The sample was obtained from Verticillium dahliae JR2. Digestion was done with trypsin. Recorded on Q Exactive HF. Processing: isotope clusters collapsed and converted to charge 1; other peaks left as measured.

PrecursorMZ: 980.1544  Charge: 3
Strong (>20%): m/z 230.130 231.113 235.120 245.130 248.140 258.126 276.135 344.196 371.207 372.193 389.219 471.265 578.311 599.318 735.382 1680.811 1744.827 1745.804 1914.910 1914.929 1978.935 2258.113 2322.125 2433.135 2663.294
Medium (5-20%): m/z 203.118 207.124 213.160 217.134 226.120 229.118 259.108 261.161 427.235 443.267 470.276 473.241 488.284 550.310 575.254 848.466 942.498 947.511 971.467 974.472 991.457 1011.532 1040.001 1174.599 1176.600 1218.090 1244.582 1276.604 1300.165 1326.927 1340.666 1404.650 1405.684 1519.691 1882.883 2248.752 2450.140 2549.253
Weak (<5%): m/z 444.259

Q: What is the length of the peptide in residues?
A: It has 24 residues.

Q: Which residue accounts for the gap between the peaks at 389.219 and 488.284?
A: With a residue mass of 99.068, valine (V) matches the gap of 99.065.

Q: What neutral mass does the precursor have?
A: By the relation M = (m/z − 1.00728) × 3, M is 2937.441 Da.

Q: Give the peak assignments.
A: 207.124 (PH-28 internal), 213.160 (LV internal), 217.134 (PF-28 internal), 226.120 (PQ internal), 229.118 (VE internal), 235.120 (PH internal), 245.130 (PF internal), 248.140 (a2), 258.126 (b2-18), 259.108 (b2-17), 261.161 (FL internal), 276.135 (b2), 344.196 (y3-17), 371.207 (b3-18), 372.193 (b3-17), 389.219 (b3), 444.259 (y4-64), 470.276 (b4-18), 471.265 (b4-17), 473.241 (VEPF internal), 488.284 (b4), 575.254 (PHPQD internal), 578.311 (PFVPH internal), 599.318 (b5-18), 735.382 (y6), 848.466 (y7), 942.498 (b8-18), 974.472 (precursor-17^3+), 1011.532 (y8), 1174.599 (y9), 1405.684 (y23^2+), 1519.691 (y12), 1744.827 (y14), 1914.929 (y16-64), 1978.935 (y16), 2258.113 (y19-64), 2322.125 (y19), 2433.135 (y20-18), 2663.294 (y22)

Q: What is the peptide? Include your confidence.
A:
1. QFLVEPFVPHPQDTEYYINIM[Oxidation]SVR: 0.99

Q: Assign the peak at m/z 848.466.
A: The identity of the m/z 848.466 peak is y7: the last 7 residues (INIMSVR), charge 1+.

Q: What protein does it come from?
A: ATP citrate synthase (VDGE_06973, A0A444SB98), residues 161 to 184; it is shared, with other genes numbering 1.